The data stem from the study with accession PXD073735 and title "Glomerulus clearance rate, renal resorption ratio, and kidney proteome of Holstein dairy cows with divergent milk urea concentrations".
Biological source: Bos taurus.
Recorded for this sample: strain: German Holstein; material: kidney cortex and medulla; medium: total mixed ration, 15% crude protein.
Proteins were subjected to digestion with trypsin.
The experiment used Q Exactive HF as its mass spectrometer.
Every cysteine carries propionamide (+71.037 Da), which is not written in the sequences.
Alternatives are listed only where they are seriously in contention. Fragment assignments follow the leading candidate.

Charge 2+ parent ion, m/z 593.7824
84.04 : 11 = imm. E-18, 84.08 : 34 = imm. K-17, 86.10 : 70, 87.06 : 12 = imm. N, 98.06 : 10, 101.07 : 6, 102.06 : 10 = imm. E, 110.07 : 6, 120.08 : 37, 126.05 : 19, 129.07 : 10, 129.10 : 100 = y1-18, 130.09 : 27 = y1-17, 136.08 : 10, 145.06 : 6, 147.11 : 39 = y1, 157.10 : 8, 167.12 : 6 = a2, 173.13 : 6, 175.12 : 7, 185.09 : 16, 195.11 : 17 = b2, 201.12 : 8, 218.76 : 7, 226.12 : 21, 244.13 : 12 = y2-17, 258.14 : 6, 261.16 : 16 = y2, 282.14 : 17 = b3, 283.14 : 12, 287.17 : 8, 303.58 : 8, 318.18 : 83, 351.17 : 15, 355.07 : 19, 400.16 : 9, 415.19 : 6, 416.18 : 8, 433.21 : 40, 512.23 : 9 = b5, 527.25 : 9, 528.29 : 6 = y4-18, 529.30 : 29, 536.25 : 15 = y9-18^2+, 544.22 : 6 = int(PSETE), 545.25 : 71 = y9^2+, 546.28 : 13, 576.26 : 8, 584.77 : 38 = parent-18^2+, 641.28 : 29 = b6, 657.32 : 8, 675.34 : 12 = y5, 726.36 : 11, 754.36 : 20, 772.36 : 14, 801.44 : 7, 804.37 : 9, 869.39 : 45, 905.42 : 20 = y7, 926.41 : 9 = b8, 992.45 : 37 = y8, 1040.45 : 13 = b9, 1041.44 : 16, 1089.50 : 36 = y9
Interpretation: PPSETEERNK - very likely
Modifications: none
Precursor error: -10.4 ppm
Share of listed intensity explained: 48%
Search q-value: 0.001
From protein: Malonyl-CoA decarboxylase, mitochondrial (MLYCD, A5PJC5)
Location: 279-288
Taxon: Bos taurus
Neutral mass: 1185.550 Da
Peptide ends: one end was not made by the enzyme